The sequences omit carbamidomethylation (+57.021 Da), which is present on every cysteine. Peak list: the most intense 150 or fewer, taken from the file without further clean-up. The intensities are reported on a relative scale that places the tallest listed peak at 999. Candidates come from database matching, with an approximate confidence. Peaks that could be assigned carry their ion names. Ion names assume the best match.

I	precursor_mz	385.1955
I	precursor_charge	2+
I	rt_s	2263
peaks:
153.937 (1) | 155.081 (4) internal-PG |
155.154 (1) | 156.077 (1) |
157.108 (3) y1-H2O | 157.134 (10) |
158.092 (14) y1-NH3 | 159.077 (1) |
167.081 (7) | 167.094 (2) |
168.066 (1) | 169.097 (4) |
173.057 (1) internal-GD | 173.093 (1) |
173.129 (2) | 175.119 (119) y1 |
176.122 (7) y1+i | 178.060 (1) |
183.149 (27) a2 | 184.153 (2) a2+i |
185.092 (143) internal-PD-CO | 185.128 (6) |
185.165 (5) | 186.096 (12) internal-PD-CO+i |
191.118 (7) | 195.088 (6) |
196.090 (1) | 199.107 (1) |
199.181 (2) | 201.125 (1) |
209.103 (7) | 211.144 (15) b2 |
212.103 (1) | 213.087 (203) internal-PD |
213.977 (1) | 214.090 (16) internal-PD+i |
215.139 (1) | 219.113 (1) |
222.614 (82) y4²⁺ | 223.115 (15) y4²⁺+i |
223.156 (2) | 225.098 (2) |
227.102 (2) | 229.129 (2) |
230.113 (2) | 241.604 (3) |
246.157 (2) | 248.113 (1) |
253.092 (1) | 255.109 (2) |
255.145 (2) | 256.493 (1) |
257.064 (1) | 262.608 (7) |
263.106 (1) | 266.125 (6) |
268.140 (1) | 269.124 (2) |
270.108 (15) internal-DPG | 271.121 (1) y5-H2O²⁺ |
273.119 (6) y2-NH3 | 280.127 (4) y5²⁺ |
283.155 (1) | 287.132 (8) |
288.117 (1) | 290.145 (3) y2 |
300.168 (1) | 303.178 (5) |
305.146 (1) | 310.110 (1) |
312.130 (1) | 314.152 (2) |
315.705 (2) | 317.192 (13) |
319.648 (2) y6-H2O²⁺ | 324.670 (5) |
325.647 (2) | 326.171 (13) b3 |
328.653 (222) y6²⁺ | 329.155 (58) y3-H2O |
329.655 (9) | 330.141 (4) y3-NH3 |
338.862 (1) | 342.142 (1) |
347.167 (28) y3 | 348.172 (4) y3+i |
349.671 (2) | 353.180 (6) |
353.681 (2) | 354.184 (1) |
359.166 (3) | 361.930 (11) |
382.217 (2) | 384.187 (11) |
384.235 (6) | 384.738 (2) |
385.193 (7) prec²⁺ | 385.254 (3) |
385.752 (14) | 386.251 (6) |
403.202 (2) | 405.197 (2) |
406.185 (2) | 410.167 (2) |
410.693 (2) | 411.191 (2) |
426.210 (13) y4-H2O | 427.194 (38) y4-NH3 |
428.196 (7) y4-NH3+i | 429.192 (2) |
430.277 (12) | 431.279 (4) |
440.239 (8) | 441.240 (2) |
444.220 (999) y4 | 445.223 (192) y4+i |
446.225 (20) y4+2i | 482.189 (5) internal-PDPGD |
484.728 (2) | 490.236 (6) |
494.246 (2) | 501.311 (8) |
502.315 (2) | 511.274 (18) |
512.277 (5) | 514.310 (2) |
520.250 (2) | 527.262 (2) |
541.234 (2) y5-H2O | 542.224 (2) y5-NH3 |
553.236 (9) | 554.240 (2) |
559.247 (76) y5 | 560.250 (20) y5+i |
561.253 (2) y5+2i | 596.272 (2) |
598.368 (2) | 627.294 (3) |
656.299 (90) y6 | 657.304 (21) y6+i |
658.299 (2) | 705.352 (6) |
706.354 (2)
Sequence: IPDPGDR, probability 99%
Chemical formula: C32H52N10O12; Calculated monoisotopic mass: 768.3766 Da; Precursor error: -0.2 ppm; Cleavages seen: 6 of 6; Protein's organism: Ruegeria pomeroyi; Precursor neutral mass: 768.376 Da; Stretches of unproven order: none

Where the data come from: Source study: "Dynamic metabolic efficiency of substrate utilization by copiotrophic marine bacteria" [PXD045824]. Species in the dataset: Alteromonas macleodii and Ruegeria pomeroyi DSS-3. Recorded for this sample: strain: DSS-3; material: cells; medium: acetate. enzyme=trypsin. These spectra were measured on Orbitrap Fusion.